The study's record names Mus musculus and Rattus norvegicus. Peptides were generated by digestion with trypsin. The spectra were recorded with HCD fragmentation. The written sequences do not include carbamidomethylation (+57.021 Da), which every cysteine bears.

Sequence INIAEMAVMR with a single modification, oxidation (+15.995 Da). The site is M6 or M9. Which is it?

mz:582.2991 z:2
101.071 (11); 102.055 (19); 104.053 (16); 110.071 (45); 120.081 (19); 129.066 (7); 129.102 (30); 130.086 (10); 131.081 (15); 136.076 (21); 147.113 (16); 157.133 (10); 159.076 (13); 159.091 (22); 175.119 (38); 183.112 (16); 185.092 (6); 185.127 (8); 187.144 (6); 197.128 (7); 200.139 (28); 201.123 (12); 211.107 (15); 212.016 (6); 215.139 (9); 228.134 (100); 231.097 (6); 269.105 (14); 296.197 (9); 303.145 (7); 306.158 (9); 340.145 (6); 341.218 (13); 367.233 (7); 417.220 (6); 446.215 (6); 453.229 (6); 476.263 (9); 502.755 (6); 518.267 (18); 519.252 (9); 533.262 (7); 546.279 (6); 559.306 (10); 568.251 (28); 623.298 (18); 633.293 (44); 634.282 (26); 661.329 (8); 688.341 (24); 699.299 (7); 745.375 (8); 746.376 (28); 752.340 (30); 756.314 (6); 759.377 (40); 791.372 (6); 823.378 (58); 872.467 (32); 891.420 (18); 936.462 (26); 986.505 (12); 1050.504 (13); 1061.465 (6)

With the modification at M6, the peptide reads INIAEM[+15.9949]AVMR. The assignment to M6 agrees with y2 at 306.158, y4 at 476.263 and b7 at 759.377, while the assignment to M9 does not.

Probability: 0.99
Annotation: 102.06 is E immonium, 104.05 is M immonium, 175.12 is y1, 200.14 is a2, 211.11 is b2-NH3, 228.13 is b2, 306.16 is y2, 341.22 is b3, 476.26 is y4, 559.31 is y5-CH4SO, 623.30 is y5, 688.34 is y6-CH4SO, 752.34 is y6, 759.38 is b7, 823.38 is y7, 872.47 is y8-CH4SO, 936.46 is y8, 986.51 is y9-CH4SO, 1050.50 is y9